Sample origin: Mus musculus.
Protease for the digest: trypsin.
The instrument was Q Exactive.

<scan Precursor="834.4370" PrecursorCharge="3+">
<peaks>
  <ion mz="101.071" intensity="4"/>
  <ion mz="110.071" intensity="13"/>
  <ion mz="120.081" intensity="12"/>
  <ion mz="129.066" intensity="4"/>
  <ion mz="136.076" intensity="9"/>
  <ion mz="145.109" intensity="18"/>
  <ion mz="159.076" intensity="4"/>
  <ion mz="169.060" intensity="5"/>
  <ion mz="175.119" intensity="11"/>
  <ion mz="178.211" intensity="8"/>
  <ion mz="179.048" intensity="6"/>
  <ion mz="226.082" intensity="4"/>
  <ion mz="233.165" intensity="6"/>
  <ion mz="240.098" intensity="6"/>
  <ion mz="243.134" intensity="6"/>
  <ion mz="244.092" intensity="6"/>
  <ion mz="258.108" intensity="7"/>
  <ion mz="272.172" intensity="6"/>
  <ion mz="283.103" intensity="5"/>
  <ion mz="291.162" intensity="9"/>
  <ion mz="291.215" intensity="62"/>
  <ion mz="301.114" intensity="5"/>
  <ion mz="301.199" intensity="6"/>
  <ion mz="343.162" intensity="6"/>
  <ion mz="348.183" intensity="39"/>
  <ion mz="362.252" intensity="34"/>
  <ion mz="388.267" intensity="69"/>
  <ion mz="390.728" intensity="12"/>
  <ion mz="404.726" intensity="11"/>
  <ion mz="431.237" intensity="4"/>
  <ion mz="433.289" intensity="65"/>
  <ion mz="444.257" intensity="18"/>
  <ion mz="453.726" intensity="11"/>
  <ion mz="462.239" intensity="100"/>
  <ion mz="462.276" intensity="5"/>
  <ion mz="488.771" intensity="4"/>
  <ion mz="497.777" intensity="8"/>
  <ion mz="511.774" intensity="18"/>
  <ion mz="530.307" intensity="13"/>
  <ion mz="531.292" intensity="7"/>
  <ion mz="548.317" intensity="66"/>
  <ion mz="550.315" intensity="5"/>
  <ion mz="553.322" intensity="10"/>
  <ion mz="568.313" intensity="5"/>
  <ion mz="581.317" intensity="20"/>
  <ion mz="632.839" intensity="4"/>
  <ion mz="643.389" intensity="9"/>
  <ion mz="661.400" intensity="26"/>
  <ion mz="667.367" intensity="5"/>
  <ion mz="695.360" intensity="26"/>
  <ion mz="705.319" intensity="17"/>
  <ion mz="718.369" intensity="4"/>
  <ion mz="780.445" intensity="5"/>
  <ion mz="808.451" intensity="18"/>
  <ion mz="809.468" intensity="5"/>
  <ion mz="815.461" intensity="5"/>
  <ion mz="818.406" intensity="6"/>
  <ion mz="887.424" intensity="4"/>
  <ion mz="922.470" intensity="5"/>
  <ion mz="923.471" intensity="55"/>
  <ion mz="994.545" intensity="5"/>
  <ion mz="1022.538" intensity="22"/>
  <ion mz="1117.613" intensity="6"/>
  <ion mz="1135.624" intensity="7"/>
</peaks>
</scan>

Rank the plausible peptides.
1. (itraq4)-LGEHNIDVLEGGEQFIDAEK(itraq4): fairly high

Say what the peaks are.
462.239 is b(7)^2, 291.215 is y(1), 923.471 is b(7), 348.183 is b(5)^2, 695.360 is b(5), 1022.538 is b(8), 581.317 is b(4), 145.109 is intact tag, 808.451 is b(6), 444.257 is b(3), 511.774 is b(8)^2, 110.071 is imm. H, 120.081 is imm. F, 404.726 is b(6)^2, 453.726 is b(7)-17^2, 553.322 is a(4), 291.162 is b(4)^2, 1135.624 is b(9), 258.108 is internal EQ, 1117.613 is b(9)-18, 243.134 is internal LE, 343.162 is internal NID, 244.092 is internal EGG, 240.098 is internal EQ-18, 818.406 is b(14)^2, 568.313 is b(9)^2, 994.545 is a(8), 667.367 is a(5), 780.445 is a(6), 632.839 is b(10)^2, 101.071 is imm. Q, 226.082 is internal EGG-18

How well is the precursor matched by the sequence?
Theory gives m/z 834.4302; the error is then +8.1 ppm.